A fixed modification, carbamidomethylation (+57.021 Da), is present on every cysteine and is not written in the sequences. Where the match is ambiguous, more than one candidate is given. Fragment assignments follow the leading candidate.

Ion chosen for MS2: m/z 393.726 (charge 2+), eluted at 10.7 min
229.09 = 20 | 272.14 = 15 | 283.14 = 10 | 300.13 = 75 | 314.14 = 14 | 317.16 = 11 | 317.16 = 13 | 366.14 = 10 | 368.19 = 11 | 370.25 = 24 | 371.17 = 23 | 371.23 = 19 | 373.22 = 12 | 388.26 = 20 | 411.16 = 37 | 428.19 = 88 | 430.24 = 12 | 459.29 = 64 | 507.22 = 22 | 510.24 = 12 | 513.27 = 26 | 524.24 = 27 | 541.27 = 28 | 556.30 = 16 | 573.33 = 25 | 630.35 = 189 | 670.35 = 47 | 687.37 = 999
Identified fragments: y3 +QIK at 388.26, y4 +A at 459.29, y5 +N at 573.33, y6 +G at 630.35, y7 +G at 687.37, y3-H2O at 370.25, y3-NH3 at 371.23, y5-NH3 at 556.30, y7-NH3 at 670.35, int(GGN) at 229.09, int(GGNA) at 300.13, int(NAQ) at 314.14
Interpretation: VGGNAQIK
Chance of being right: 99%
Bond coverage: 5 of 7; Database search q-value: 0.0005; Order taken from the database: Q6-K8

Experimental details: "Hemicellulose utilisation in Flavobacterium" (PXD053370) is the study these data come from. Taxonomy: Flavobacterium sp. F52. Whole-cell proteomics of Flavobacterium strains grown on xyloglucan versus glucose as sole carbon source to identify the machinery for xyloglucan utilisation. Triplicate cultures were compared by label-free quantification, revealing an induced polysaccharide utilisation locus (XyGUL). Cultures harvested at mid-late growth, lysed by boiling in LDS buffer, single SDS-PAGE gel band excised, reduced/alkylated, trypsin digested; nanoLC-ESI-MS/MS on Orbitrap Fusion, 60 min gradient, 25 cm column; MaxQuant LFQ. Digestion protease: trypsin. Instrument of acquisition: Orbitrap Fusion.